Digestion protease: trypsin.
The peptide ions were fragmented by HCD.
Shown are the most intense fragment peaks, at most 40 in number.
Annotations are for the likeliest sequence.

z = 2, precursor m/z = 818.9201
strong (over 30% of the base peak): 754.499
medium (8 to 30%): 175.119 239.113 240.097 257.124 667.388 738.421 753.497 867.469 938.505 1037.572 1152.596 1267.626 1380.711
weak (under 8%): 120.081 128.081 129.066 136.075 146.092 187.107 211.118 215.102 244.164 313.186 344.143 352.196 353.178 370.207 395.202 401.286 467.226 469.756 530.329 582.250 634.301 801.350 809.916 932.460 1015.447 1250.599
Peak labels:
| m/z | ion |
|---|---|
| 175.119 | y_1 |
| 401.286 | y_3 |
| 530.329 | y_4 |
| 667.388 | y_5 |
| 738.421 | y_6 |
| 867.469 | y_7 |
| 938.505 | y_8 |
| 469.756 | y_8++ |
| 1037.572 | y_9 |
| 1152.596 | y_10 |
| 1267.626 | y_11 |
| 1380.711 | y_12 |
| 257.124 | b_2 |
| 370.207 | b_3 |
| 1250.599 | y_11-NH3 |
| 239.113 | b_2-H2O |
| 240.097 | b_2-NH3 |
| 352.196 | b_3-H2O |
| 353.178 | b_3-NH3 |
| 467.226 | b_4-H2O |
| 582.250 | b_5-H2O |
| 809.916 | parent-H2O++ |
| 187.107 | int(DV-CO) |
| 215.102 | int(DV) |
| 344.143 | int(LN(deam)D) |
First choice: QQLN(deam)DVAEAHELLR
Match confidence: confident
Calculated monoisotopic mass: 1635.8216 Da; Precursor mass error: +2.4 ppm